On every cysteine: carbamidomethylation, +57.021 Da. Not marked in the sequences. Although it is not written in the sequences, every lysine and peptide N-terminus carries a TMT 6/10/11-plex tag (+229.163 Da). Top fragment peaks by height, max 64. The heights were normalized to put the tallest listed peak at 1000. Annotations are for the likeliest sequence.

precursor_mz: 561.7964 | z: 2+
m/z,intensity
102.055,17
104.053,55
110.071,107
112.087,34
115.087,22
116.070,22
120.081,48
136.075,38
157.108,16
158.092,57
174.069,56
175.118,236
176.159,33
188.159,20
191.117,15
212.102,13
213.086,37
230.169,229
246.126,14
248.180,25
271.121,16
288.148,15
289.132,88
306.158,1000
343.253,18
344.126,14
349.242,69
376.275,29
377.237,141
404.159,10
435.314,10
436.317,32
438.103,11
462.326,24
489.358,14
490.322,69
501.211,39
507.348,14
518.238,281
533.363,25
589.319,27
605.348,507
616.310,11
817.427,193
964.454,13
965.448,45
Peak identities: 104.053: imm. M | 112.087: imm. R-NH3 | 120.081: imm. F | 157.108: y1-H2O | 158.092: y1-NH3 | 175.118: y1 | 213.086: int. DP | 230.169: tag ion | 288.148: y2-H2O | 289.132: y2-NH3 | 306.158: y2 | 344.126: int. PDM | 349.242: a1 | 377.237: b1 | 404.159: y3-NH3 | 462.326: a2 | 490.322: b2 | 501.211: y4-NH3 | 518.238: y4 | 605.348: b3 | 817.427: b5
Candidate: FLDPDMR
Conf.: 99%
Modifications: only the fixed ones; Calculated monoisotopic mass: 1121.5742 Da; Precursor mass error: +3.6 ppm; Cleavages seen: 5 of 6; Species: Nematostella vectensis; Observed mass: 1121.578 Da; Residues the ladder does not order: P4-D5

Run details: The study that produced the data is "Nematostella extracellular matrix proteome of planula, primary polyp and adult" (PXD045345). In terms of species, the sample is from Nematostella vectensis. Conditions of this sample: material: decellularized mesoglea (extracellular matrix). Enzymatic digestion was performed using trypsin. Note that the instrument was Q Exactive.